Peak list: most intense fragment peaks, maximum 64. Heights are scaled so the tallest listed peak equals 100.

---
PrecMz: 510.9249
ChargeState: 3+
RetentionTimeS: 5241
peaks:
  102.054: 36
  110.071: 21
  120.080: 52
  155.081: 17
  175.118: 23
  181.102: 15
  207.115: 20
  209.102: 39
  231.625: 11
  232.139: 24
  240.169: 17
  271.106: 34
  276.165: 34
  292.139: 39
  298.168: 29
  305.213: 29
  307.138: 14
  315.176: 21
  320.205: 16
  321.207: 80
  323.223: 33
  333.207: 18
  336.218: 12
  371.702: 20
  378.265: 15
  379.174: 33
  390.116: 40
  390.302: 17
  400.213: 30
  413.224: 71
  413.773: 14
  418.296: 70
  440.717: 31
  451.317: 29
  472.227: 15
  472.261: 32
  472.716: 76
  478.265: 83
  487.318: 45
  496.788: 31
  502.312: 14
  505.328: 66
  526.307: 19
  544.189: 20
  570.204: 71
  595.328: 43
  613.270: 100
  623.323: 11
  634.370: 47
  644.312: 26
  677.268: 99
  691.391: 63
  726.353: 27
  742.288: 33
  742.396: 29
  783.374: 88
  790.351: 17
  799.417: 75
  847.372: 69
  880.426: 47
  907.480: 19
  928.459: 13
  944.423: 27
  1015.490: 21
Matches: {"(tmtpro)-LSEGFS(ph)IHTR": 0.99}
Mods: a TMTpro tag on the N-terminus and phosphorylation on S6
Chemical formula: C58[13C]7H105N16[15N]2O22P
Share of listed intensity explained: 42%
Stretches of unproven order: F5-S6
Ion assignments:
- imm E, 102.054
- imm H, 110.071
- imm F, 120.080
- y1+, 175.118
- y3++, 207.115
- y2+, 276.165
- y5-H3PO4++, 298.168
- tag ion, 305.213
- y6-H3PO4++, 371.702
- a1+, 390.302
- y7-H3PO4++, 400.213
- y3+, 413.224
- b1+, 418.296
- precursor-H3PO4+++, 478.265
- b2-H2O+, 487.318
- b2+, 505.328
- y4+, 526.307
- y5-H3PO4+, 595.328
- b3+, 634.370
- b4+, 691.391
- y6-H3PO4+, 742.396
- y7-H3PO4+, 799.417
- b6-H3PO4+, 907.480
- y8-H3PO4+, 928.459
- y9-H3PO4+, 1015.490

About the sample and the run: Experimental condition: fraction: 1. The sample was digested using trypsin. Fragmentation type: HCD.